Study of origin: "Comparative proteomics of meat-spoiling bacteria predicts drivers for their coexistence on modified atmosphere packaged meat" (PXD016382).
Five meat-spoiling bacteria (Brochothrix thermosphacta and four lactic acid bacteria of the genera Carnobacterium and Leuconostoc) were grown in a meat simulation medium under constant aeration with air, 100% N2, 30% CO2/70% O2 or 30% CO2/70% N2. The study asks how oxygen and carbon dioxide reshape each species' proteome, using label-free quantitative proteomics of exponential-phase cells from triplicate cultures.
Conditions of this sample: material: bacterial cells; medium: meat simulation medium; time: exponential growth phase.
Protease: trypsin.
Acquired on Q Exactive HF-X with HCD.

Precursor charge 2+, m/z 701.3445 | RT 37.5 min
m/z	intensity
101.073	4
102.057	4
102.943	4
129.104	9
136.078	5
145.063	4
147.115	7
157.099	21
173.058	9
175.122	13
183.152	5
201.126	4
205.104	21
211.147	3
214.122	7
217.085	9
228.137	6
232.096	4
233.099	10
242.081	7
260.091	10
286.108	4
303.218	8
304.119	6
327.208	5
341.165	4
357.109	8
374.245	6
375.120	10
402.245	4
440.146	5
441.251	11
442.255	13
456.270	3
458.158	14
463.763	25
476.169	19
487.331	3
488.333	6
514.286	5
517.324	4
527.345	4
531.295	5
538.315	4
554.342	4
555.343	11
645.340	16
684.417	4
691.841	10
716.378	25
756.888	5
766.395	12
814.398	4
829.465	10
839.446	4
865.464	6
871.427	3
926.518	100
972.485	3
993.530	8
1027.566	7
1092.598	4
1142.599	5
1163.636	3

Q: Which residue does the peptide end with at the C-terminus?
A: It is arginine (R).

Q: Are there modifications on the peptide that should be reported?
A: Yes, as follows: deamidation on N1.

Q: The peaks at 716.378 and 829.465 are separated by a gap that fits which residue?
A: It works out to 113.087, which fits leucine or isoleucine (L/I) (residue mass 113.084).

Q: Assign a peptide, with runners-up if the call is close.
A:
  N(deam)GSDTPLANENIR	0.99

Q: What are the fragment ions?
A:
- 102.057: imm(E)
- 145.063: a2
- 173.058: b2
- 175.122: y1
- 183.152: internal PL-CO
- 211.147: internal PL
- 217.085: internal DT
- 228.137: internal NI
- 232.096: a3
- 242.081: b3-H2O
- 260.091: b3
- 286.108: internal SDT-H2O
- 304.119: internal SDT
- 357.109: b4-H2O
- 375.120: b4
- 458.158: b5-H2O
- 463.763: y8++
- 476.169: b5
- 514.286: y9++
- 531.295: y4
- 645.340: y5
- 716.378: y6
- 829.465: y7
- 926.518: y8
- 1027.566: y9
- 1142.599: y10

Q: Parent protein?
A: Peptide ABC transporter substrate-binding protein (MX635_07645, A0AAW8R9B1, Carnobacterium divergens), residues 313 to 325 (not unique: other genes encoding it, 1).

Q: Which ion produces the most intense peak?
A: m/z 926.518 is labelled y8, which refers to the last 8 residues (PLANENIR), charge 1+.